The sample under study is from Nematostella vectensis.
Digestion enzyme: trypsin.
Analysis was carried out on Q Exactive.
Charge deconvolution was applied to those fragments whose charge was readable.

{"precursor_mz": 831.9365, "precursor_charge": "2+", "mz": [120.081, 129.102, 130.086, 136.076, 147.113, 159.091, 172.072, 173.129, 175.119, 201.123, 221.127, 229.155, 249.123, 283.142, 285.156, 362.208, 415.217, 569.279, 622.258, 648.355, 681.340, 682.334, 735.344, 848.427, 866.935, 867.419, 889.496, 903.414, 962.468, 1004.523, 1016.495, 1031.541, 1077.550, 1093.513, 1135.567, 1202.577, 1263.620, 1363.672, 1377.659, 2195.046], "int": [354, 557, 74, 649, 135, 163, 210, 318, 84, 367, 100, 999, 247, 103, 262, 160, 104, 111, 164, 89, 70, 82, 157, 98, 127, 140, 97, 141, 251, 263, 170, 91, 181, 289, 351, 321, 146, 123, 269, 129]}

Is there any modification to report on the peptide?
No, nothing to report.

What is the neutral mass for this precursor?
Using (m/z − 1.00728) × 2, the mass is 1661.858 Da.

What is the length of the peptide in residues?
The peptide is 15 residues long.

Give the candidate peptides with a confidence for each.
SIVDLMDLQTDATLK [firm]

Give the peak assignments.
129.102 = y1-H2O | 130.086 = y1-NH3 | 147.113 = y1 | 173.129 = a2 | 201.123 = b2 | 415.217 = b4 | 648.355 = y6 | 682.334 = y12^2 | 889.496 = y8 | 1004.523 = y9 | 1135.567 = y10 | 1363.672 = y12

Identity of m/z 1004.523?
The annotation at m/z 1004.523 is y9, which stands for the last 9 residues (DLQTDATLK), charge 1+.

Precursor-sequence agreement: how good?
theoretical_mz=831.9346; error=+2.3 ppm.

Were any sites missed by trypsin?
Missed cleavages: none.

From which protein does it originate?
Cilia- and flagella-associated protein 418 (NEMVEDRAFT_v1g236343, A7RHF6), residues 174 to 188.